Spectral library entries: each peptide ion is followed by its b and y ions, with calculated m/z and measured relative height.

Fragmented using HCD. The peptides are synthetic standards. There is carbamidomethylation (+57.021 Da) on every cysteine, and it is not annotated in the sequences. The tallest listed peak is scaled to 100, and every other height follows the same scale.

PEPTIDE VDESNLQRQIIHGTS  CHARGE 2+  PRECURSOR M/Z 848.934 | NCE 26
215.103|3 (b2)
401.178|82 (y4)
514.262|26 (y5)
535.765|9 (b9^2)
592.307|12 (b10^2)
627.346|4 (y6)
648.849|6 (b11^2)
677.365|9 (y12^2)
717.378|100 (b12^2)
741.887|52 (y13^2)
745.889|48 (b13^2)
796.413|60 (b14^2)
799.400|4 (y14^2)
911.506|5 (y8)
942.464|3 (b8)
1070.522|5 (b9)
1152.648|3 (y10)
1183.607|31 (b10)
1296.691|87 (b11)

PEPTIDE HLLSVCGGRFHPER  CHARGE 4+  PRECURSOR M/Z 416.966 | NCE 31
175.119|29 (y1)
201.111|27 (y3^2)
251.150|40 (b2)
269.640|1 (y4^2)
304.162|10 (y2)
364.234|14 (b3)
372.510|8 (y9^3)
401.214|38 (y3)
449.736|5 (y7^2)
451.266|28 (b4)
478.246|63 (y8^2)
490.758|6 (b9^2)
538.273|5 (y4)
550.335|3 (b5)
558.262|100 (y9^2)
564.293|3 (b10^2)
607.796|17 (y10^2)
632.822|2 (b11^2)
651.312|42 (y11^2)
685.342|5 (y5)
707.854|8 (y12^2)

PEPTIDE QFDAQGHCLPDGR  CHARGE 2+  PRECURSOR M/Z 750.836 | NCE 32
175.119|11 (y1)
232.140|100 (y2)
276.134|7 (b2)
347.167|4 (y3)
391.161|7 (b3)
427.701|11 (y7^2)
444.220|66 (y4)
456.211|6 (y8^2)
462.198|4 (b4)
520.241|3 (y9^2)
555.759|10 (y10^2)
557.304|25 (y5)
613.273|13 (y11^2)
686.807|7 (y12^2)
717.335|41 (y6)
784.337|7 (b7)
854.394|29 (y7)
911.415|59 (y8)
944.368|4 (b8)
1039.474|19 (y9)
1057.452|7 (b9)
1110.511|18 (y10)
1225.538|26 (y11)
1269.532|2 (b11)
1372.606|2 (y12)

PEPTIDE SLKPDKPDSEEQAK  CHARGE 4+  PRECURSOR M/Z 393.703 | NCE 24
147.113|49 (y1)
173.608|4 (y3^2)
201.123|45 (b2)
218.150|67 (y2)
271.153|2 (b5^2)
294.496|14 (b8^3)
323.506|7 (b9^3)
329.218|8 (b3)
335.200|2 (b6^2)
346.208|37 (y3)
366.521|11 (b10^3)
409.535|5 (b11^3)
415.198|5 (y11^3)
441.240|18 (b8^2)
452.221|33 (b12^3)
457.897|35 (y12^3)
475.251|61 (y4)
484.756|28 (b9^2)
495.591|11 (y13^3)
516.254|8 (y9^2)
541.298|4 (b5)
549.277|53 (b10^2)
573.767|4 (y10^2)
604.294|37 (y5)
613.799|69 (b11^2)
622.294|100 (y11^2)
669.393|4 (b6)
677.828|3 (b12^2)
691.326|7 (y6)
806.353|1 (y7)
881.473|3 (b8)
903.405|12 (y8)

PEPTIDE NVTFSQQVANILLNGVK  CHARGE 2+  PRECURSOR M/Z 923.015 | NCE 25
147.113|13 (y1)
214.119|50 (b2)
246.181|4 (y2)
303.203|22 (y3)
315.166|29 (b3)
417.246|33 (y4)
462.235|7 (b4)
530.330|31 (y5)
549.267|14 (b5)
643.414|38 (y6)
677.325|12 (b6)
692.401|6 (y13^2)
756.498|12 (y7)
765.936|10 (y14^2)
805.384|16 (b7)
816.459|26 (y15^2)
870.541|40 (y8)
904.452|19 (b8)
941.578|100 (y9)
975.489|9 (b9)
1040.646|65 (y10)
1168.705|52 (y11)
1202.616|16 (b11)
1296.763|27 (y12)
1315.700|7 (b12)
1383.795|71 (y13)
1428.785|5 (b13)
1530.864|24 (y14)
1631.911|21 (y15)

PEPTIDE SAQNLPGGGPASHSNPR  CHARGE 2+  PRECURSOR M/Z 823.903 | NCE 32
159.076|3 (b2)
272.172|5 (y2)
287.135|6 (b3)
386.215|3 (y3)
401.178|18 (b4)
473.247|4 (y4)
490.239|1 (y10^2)
514.262|17 (b5)
518.750|1 (y11^2)
567.276|29 (y12^2)
610.306|4 (y5)
611.315|1 (b6)
623.818|4 (y13^2)
697.338|3 (y6)
865.427|5 (y8)
922.449|4 (y9)
979.470|4 (y10)
1036.492|7 (y11)
1037.501|3 (b12)
1133.545|100 (y12)
1246.629|3 (y13)
1360.672|3 (y14)

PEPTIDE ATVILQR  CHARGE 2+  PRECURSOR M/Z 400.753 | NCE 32
173.092|17 (b2)
175.119|25 (y1)
265.176|1 (y4^2)
272.160|3 (b3)
303.178|14 (y2)
416.262|73 (y3)
529.346|100 (y4)
628.414|64 (y5)
729.462|4 (y6)

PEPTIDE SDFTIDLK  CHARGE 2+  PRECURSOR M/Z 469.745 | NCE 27
147.113|10 (y1)
203.066|51 (b2)
260.197|39 (y2)
350.135|7 (b3)
368.716|12 (y6^2)
375.224|19 (y3)
451.182|5 (b4)
488.308|33 (y4)
589.356|67 (y5)
736.424|100 (y6)
851.451|14 (y7)

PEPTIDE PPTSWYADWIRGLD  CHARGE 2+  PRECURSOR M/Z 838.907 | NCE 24
759.415|67 (y6)
772.388|67 (b13^2)
790.381|100 (y13^2)
918.399|67 (b8)

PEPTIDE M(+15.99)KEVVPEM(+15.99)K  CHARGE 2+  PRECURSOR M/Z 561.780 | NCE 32
147.113|9 (y1)
276.138|27 (b2)
294.148|32 (y2)
405.180|26 (b3)
488.263|7 (y8^2)
504.249|17 (b4)
520.244|100 (y4)
603.317|35 (b5)
619.312|25 (y5)
718.380|17 (y6)
829.412|17 (b7)
847.423|30 (y7)
975.518|4 (y8)